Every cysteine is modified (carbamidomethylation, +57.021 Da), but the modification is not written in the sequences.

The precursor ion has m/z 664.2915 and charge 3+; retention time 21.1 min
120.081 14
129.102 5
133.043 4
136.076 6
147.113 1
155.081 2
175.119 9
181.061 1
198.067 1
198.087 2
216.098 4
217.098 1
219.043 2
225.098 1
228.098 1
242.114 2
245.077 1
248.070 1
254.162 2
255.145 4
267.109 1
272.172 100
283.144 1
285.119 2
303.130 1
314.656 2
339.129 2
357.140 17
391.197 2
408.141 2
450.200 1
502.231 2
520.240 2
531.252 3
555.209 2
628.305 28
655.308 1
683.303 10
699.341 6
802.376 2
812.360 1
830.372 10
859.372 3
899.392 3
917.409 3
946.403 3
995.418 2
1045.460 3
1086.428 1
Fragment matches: {"175.12": "y1", "272.17": "y2", "531.25": "y5", "628.31": "y6", "314.66": "y6 2+", "699.34": "y7", "859.37": "y8", "946.40": "y9", "391.20": "b3", "520.24": "b4", "683.30": "b5", "830.37": "b6", "917.41": "b7", "1045.46": "b8", "254.16": "y2-H2O", "255.15": "y2-NH3", "502.23": "b4-H2O", "812.36": "b6-H2O", "899.39": "b7-H2O", "450.20": "b7-H2O 2+", "655.31": "a5", "802.38": "a6", "155.08": "internal-PG", "198.09": "internal-SQ-H2O", "216.10": "internal-SQ", "242.11": "internal-PGS", "245.08": "internal-DE", "248.07": "internal-SC", "285.12": "internal-SQS-H2O", "303.13": "internal-SQS", "357.14": "internal-PGSD", "408.14": "internal-DEY", "555.21": "internal-FDEY", "120.08": "imm(F)", "133.04": "imm(C(cam))", "136.08": "imm(Y)"}
Leading candidate: KFDEYFSQSCAPGSDPR - firm, 99%
Elemental formula: C86H123N23O30S; Theoretical neutral mass: 1989.8527 Da; Precursor mass error: -0.0 ppm; Bonds covered: 12 of 16; From protein: Lactotransferrin (LTF, P02788); Peptide ends: one end was not made by the enzyme; Order not shown by the fragments: K1-D3, G13-D15

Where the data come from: Sample: Homo sapiens. The sample: material: sputum. Digestion was done with trypsin. MS used: Q Exactive HF.